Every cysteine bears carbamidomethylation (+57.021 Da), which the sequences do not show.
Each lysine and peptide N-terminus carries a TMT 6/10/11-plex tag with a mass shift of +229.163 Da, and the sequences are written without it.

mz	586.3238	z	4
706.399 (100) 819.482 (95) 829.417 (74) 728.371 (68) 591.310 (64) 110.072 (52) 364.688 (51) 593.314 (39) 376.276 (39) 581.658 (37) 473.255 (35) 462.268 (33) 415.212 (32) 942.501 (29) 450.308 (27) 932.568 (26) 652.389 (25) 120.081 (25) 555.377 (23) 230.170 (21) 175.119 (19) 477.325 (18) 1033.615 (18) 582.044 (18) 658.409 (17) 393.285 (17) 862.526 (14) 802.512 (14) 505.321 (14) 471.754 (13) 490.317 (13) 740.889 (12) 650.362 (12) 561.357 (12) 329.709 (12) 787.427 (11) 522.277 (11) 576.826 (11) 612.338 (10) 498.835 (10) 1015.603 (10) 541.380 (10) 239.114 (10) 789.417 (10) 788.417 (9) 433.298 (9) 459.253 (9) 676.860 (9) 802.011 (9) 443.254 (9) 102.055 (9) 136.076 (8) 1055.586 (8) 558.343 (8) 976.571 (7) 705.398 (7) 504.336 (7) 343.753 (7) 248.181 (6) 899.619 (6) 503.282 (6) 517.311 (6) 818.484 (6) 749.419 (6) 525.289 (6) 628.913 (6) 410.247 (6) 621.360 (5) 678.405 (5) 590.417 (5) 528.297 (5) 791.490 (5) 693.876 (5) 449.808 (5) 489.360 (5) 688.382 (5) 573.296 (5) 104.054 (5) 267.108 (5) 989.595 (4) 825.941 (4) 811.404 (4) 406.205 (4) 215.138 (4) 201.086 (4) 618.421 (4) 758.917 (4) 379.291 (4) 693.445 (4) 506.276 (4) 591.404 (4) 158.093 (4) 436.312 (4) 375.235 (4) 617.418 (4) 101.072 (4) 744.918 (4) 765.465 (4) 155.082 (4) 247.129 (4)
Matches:
- SDKTDFAEQLGAMNK | 0.90
Chemical formula: C93[13C]12H171N22[15N]3O32S
Error: +4.5 ppm
Bonds covered: 9 of 14
Annotated peaks:
* 101.072 = imm Q
* 102.055 = imm E
* 104.054 = imm M
* 120.081 = imm F
* 230.170 = cleaved tag
* 376.276 = y(1)
* 490.317 = y(2)
* 503.282 = b(5) 2+
* 612.338 = b(7) 2+
* 621.360 = y(3)
* 676.860 = b(8) 2+
* 740.889 = b(9) 2+
* 749.419 = y(5)
* 825.941 = b(11) 2+

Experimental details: This one is from Rattus norvegicus. Sample conditions: material: adenohypophysis; multiplexed conditions: negative control and GnRH (gonadorelin) treated. Digest: trypsin. These are HCD spectra acquired on Q Exactive HF.